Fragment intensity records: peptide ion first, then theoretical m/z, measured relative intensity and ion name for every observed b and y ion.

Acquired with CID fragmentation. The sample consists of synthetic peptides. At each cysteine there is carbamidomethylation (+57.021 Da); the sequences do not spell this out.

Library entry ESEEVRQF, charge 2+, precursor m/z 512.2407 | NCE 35
166.086	3	y1
217.082	2	b2
294.145	3	y2
346.124	1	b3
404.203	3	y6^2
429.701	4	b7^2
447.719	1	y7^2
450.246	100	y3
475.167	3	b4
549.314	36	y4
574.235	4	b5
678.357	13	y5
730.337	2	b6
807.400	5	y6
858.395	2	b7

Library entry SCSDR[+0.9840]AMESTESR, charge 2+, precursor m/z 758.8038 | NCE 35
248.070	10	b2
262.151	14	y2
335.102	5	b3
339.629	3	b6^2
391.194	16	y3
420.182	2	y7^2
450.129	15	b4
455.700	2	y8^2
492.241	43	y4
513.187	4	b9^2
579.273	88	y5
591.756	4	y10^2
607.214	16	b5
635.272	7	y11^2
671.748	4	b12^2
678.251	10	b6
708.316	85	y6
715.288	11	y12^2
809.292	19	b7
839.356	83	y7
910.393	100	y8
938.334	32	b8
1025.366	9	b9
1067.479	17	y9
1126.414	5	b10
1182.505	14	y10
1255.457	19	b11
1269.538	36	y11
1342.489	4	b12

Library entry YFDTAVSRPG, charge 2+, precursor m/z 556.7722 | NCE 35
173.092	22	y2
258.150	2	y5^2
311.139	19	b2
329.193	23	y3
344.193	2	y7^2
401.706	2	y8^2
416.225	60	y4
426.166	26	b3
470.730	28	b8^2
475.241	9	y9^2
515.294	85	y5
519.256	72	b9^2
527.214	25	b4
586.331	28	y6
598.251	43	b5
687.378	21	y7
697.319	34	b6
784.351	17	b7
802.405	61	y8
940.452	100	b8
949.474	2	y9

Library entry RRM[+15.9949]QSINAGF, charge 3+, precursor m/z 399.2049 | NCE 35
166.086	14	y1
223.108	3	y2
294.145	1	y3
451.735	3	b7^2
487.253	9	b8^2
515.764	100	b9^2
588.303	1	b4

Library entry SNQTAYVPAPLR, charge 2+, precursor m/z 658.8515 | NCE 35
330.141	3	b3
385.256	8	y3
431.188	5	b4
456.293	2	y4
502.226	17	b5
553.346	100	y5
558.314	10	y10^2
615.336	1	y11^2
652.414	29	y6
665.289	2	b6
764.357	41	b7
815.477	51	y7
861.410	1	b8
886.515	13	y8
932.447	6	b9
987.562	11	y9
1115.621	1	y10
1142.584	1	b11

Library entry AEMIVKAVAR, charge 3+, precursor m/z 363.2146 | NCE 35
173.116	8	y3^2
201.087	10	b2
246.156	2	y2
322.216	4	y6^2
332.127	1	b3
336.691	2	b6^2
345.224	2	y3
378.758	8	y7^2
416.262	6	y4
444.278	100	y8^2
508.800	8	y9^2
544.280	3	b5